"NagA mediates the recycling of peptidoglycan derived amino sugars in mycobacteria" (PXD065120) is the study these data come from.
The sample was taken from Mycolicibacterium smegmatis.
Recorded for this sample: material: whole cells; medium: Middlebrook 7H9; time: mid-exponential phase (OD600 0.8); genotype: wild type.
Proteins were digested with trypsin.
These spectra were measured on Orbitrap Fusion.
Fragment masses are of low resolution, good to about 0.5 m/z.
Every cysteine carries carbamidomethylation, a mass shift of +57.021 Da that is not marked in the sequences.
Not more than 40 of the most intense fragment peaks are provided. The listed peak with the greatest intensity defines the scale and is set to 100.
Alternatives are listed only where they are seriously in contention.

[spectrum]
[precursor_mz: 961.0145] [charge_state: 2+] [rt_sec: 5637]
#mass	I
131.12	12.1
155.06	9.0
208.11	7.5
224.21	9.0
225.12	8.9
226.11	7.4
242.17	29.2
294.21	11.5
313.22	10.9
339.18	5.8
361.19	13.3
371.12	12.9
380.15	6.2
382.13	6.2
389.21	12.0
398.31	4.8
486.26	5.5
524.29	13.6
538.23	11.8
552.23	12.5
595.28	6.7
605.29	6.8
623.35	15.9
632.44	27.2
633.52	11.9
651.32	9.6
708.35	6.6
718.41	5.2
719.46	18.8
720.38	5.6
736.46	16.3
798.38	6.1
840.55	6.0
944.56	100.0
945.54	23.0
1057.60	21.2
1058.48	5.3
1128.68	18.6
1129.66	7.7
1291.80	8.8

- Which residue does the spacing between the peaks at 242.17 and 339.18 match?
  Measured gap 97.01 versus residue mass 97.05: a match to proline (P).

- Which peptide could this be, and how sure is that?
  LQPGSFYALPQSPQLFK
Certainty: 99%
Close rivals: none

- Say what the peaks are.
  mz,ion
294.21,y_2
632.44,y_5
719.46,y_6
944.56,y_8
1057.60,y_9
1128.68,y_10
1291.80,y_11
840.55,y_15++
242.17,b_2
339.18,b_3
389.21,y_3-H2O
224.21,b_2-H2O
633.52,y_5 M+1
720.38,y_6 M+1
945.54,y_8 M+1
1058.48,y_9 M+1
1129.66,y_10 M+1

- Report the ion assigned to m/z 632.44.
  That peak, m/z 632.44, is y_5: the last 5 residues (PQLFK), charge 1+.

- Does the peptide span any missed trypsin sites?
  No missed cleavages.